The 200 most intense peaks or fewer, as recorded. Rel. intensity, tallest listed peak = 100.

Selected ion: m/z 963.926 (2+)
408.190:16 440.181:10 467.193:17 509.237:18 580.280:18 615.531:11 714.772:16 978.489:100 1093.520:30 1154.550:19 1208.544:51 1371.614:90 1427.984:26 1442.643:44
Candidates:
1. AYSYAYDDPTSIATC[+71.0371]SK (prob. 70%)
2. something else (prob. 30%)
Matched peaks: 408.19 [y(3)], 467.19 [b(4)-H2O], 509.24 [y(4)], 580.28 [y(5)], 978.49 [y(9)], 1093.52 [y(10)], 1208.54 [y(11)], 1371.61 [y(12)], 1442.64 [y(13)]

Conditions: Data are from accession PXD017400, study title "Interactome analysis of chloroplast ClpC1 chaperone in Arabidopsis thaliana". Sample species: Arabidopsis thaliana. Recorded for this sample: material: rosette leaf, StrepTactin affinity eluate. Peptides were produced with trypsin as the protease. For these measurements the instrument was Q Exactive.